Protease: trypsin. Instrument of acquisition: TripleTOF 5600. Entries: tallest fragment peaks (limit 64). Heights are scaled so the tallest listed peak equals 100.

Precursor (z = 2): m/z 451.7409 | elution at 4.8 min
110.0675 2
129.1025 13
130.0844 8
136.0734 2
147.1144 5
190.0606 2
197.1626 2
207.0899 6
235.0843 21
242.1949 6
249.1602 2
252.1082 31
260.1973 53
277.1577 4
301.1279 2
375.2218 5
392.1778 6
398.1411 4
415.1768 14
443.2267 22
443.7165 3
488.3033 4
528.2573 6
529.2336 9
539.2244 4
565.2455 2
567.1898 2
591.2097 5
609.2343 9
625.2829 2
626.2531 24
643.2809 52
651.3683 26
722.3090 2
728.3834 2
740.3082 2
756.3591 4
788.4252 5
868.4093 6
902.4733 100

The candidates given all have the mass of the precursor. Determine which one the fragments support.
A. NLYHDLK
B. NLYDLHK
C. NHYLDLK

Answer: C
b and y ions matched in the spectrum: 7 for A, 3 for B and 11 for C.

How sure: 99%
Annotation: 147.1144 = y(1), 260.1973 = y(2), 375.2218 = y(3), 488.3033 = y(4), 651.3683 = y(5), 788.4252 = y(6), 252.1082 = b(2), 415.1768 = b(3), 528.2573 = b(4), 643.2809 = b(5), 756.3591 = b(6), 129.1025 = y(1)-H2O, 130.0844 = y(1)-NH3, 235.0843 = b(2)-NH3, 398.1411 = b(3)-NH3, 625.2829 = b(5)-H2O, 626.2531 = b(5)-NH3, 443.2267 = prec-NH3²⁺, 902.4733 = prec, 301.1279 = int HY, 392.1778 = int YLD, 136.0734 = imm. Y